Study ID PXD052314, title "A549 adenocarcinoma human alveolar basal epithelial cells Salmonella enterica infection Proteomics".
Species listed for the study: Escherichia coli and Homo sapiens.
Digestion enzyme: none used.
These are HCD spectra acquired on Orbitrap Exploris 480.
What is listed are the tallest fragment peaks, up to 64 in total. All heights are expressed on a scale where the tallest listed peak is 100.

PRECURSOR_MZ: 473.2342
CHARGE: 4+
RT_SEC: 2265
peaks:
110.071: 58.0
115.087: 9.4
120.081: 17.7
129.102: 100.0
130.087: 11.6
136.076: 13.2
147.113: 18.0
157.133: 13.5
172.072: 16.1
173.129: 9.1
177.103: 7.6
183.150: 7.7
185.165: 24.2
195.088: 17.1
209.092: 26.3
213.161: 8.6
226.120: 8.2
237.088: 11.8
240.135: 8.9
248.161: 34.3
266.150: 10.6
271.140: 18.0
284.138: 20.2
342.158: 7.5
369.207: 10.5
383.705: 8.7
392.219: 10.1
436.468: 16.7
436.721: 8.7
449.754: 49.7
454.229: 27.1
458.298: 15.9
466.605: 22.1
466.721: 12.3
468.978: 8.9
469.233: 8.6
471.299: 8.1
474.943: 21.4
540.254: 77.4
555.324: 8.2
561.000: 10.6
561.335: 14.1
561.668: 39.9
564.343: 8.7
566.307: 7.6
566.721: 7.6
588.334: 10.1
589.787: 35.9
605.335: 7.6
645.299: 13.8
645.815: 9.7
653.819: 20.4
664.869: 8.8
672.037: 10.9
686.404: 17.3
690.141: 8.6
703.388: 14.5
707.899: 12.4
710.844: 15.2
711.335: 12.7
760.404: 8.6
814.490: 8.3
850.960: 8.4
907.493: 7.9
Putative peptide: HGFKNQVGDENWRRF [very high]
Molecular formula: C84H120N28O23 | Explained intensity: 29% | Backbone bonds with an ion: 7 of 14 | Protein: Transportin-1 (TNPO1, Q92973) | Protein positions: 866-880 | Observed mass: 1888.908 Da | Order not fixed by the main ion series: H1-G2, G8-D9, E10-F15
Annotation: [(454.229, "y6++"), (540.254, "y8++"), (589.787, "y9++"), (653.819, "y10++"), (710.844, "y11++"), (195.088, "b2"), (342.158, "b3"), (645.299, "y10-NH3++"), (284.138, "b5-NH3++"), (468.978, "p-NH3++++"), (110.071, "imm. H"), (120.081, "imm. F"), (469.233, "p-NH3++++ 13C")]